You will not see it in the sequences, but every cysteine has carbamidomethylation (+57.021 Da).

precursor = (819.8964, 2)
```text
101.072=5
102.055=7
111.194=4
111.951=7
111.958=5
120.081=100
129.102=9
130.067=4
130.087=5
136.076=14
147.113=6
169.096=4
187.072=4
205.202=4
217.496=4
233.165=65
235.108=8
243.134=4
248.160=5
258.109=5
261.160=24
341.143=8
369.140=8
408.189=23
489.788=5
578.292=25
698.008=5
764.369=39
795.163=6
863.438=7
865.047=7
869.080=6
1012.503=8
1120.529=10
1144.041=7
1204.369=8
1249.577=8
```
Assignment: FLEEGAEVWGLCTK
Certainty: 99%
Formula: C74H111N17O23S
Monoisotopic mass: 1637.7759 Da
Error: +1.4 ppm
Share of listed intensity explained: 72%
Source protein: 3-oxoacyl-[acyl-carrier-protein] reductase (TPE_2030, S6A8V8)
Measured neutral mass: 1637.778 Da
Order not shown by the fragments: F1-L2, G5-E7, G10-L11
Assignments:
  147.113 y1
  248.160 y2
  408.189 y3
  578.292 y5
  764.369 y6
  863.438 y7
  1120.529 y10
  1249.577 y11
  261.160 b2
  129.102 y1-H2O
  130.087 y1-NH3
  233.165 a2
  187.072 internal EG
  243.134 internal LE
  102.055 immonium E
  120.081 immonium F

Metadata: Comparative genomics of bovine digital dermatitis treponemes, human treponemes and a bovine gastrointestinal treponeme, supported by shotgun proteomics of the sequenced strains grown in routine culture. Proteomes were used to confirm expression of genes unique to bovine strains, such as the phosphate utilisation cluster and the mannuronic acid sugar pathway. The sample: organism: Treponema pedis; material: cell pellet. The proteins underwent trypsin digestion. MS/MS acquired on Q Exactive.